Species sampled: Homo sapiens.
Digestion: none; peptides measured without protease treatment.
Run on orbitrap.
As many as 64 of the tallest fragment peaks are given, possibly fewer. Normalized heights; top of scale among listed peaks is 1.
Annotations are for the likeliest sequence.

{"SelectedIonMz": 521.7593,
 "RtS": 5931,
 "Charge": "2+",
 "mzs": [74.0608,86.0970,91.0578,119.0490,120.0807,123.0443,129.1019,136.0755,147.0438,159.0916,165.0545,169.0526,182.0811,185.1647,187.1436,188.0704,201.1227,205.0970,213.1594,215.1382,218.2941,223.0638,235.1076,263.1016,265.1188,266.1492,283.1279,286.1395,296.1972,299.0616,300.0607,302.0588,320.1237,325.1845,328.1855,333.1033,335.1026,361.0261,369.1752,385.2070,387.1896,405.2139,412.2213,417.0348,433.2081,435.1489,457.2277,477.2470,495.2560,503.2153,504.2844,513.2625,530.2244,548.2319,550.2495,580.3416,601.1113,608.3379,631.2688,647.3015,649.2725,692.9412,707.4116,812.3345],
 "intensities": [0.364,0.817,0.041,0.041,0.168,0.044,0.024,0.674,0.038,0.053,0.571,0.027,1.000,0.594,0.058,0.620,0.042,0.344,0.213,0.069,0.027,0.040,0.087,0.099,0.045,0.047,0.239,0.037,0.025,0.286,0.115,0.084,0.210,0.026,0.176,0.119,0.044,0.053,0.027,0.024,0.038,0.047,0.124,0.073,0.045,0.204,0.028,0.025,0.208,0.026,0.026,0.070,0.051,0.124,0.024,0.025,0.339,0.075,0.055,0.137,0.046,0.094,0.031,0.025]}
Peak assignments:
182.08 y1 +Y
283.13 y2 +T
213.16 b2 +VL
328.19 b3 +D
647.30 b6 +FGD
265.12 y2-H2O
550.25 y5-H2O
185.16 a2
187.14 int LT-CO
205.10 int FG
215.14 int LT
235.11 int DF-CO
263.10 int DF
286.14 int GDL
320.12 int DFG
433.21 int LDFG
435.15 int DFGD
74.06 Imm-T
86.10 Imm-L/I
120.08 Imm-F
136.08 Imm-Y
Proposed sequence: VLDFGDLTY - 0.99
Calculated mass: 1041.5019 Da
Precursor mass error: +2.1 ppm
Protein match: Centrosomal protein of 192 kDa (CEP192, Q8TEP8)
Protein positions: 1504-1512
Organism: Homo sapiens
Observed mass: 1041.504 Da
Order not fixed by the main ion series: V1-L2, F4-D6